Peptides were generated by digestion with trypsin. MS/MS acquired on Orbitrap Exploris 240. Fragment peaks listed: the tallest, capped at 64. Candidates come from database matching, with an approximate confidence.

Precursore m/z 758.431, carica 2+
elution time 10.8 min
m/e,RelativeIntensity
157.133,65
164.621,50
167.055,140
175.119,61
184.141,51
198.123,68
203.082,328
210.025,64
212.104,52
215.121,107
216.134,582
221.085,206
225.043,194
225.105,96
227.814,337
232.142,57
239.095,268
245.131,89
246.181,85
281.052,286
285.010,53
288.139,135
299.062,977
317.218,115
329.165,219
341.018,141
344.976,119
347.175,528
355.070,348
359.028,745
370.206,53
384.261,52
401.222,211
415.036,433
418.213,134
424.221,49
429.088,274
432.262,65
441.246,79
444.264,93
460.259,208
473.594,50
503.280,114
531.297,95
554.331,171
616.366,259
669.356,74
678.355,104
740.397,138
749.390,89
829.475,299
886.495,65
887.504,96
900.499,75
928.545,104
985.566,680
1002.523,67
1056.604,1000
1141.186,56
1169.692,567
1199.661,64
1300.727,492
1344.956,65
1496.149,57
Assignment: SKMIAGVNVLADAVK - high
Calculated mass: 1514.8490 Da
Bonds covered: 11 of 14
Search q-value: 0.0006
Stretches of unproven order: S1-K2, A11-D12, V14-K15
Fragment assignments: 198.123 [b2-H2O+], 216.134 [b2+], 245.131 [internal-MI], 246.181 [y2+], 317.218 [y3+], 329.165 [b3-H2O+], 347.175 [b3+], 370.206 [internal-GVNV], 401.222 [b8++], 432.262 [a4+], 444.264 [internal-KMIA], 460.259 [b4+], 503.280 [y5+], 531.297 [b5+], 616.366 [y6+], 829.475 [y8+], 900.499 [b9+], 928.545 [y9+], 985.566 [y10+], 1056.604 [y11+], 1169.692 [y12+], 1300.727 [y13+]